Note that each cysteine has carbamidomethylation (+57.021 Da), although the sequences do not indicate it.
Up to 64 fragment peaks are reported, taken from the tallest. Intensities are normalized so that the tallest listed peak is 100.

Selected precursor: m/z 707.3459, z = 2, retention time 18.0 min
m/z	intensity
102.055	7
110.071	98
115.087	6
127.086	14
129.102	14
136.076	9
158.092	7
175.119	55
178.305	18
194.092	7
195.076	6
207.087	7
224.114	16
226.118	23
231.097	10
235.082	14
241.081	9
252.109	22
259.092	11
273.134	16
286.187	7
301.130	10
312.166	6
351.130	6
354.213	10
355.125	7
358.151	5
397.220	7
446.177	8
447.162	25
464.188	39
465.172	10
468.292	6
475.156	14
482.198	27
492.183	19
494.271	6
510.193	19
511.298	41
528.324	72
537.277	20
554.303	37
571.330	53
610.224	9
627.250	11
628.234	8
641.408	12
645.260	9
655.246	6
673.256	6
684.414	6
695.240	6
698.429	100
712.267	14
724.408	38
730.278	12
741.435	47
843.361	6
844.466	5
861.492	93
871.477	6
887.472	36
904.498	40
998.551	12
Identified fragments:
m/z 175.119: y1 +R
m/z 571.330: y4 +PQK(carb)
m/z 684.414: y5 +I
m/z 741.435: y6 +G
m/z 904.498: y7 +Y
m/z 259.092: b2 +EE
m/z 510.193: b4 +NH
m/z 673.256: b5 +Y
m/z 730.278: b6 +G
m/z 843.361: b7 +I
m/z 158.092: y1-NH3
m/z 554.303: y4-NH3
m/z 724.408: y6-NH3
m/z 887.472: y7-NH3
m/z 241.081: b2-H2O
m/z 355.125: b3-H2O
m/z 492.183: b4-H2O
m/z 655.246: b5-H2O
m/z 712.267: b6-H2O
m/z 102.055: a1
m/z 231.097: a2
m/z 482.198: a4
m/z 645.260: a5
m/z 224.114: internal NH-CO
m/z 226.118: internal PQ
m/z 252.109: internal NH
m/z 273.134: internal HY-CO
m/z 301.130: internal HY
m/z 358.151: internal HYG
m/z 397.220: internal PQK(carb)
m/z 110.071: imm(H)
m/z 136.076: imm(Y)
Leading candidate: EENHYGIPQK(carb)R (85%)
Chemical formula: C60H92N20O20
Monoisotopic mass: 1412.6797 Da
Intensity explained: 53%
Bonds covered: 6 of 10
Protein match: Small ribosomal subunit protein RACK1 (O3P69_009504, A0A068CA57)

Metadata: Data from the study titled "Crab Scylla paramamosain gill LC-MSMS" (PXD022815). Sample origin: Scylla paramamosain. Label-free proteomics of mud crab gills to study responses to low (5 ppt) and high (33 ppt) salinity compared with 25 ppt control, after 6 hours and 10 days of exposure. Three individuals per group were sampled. Enzyme used for proteolysis: trypsin. The fragmentation method was HCD, and the measurements were made on Orbitrap Fusion Lumos.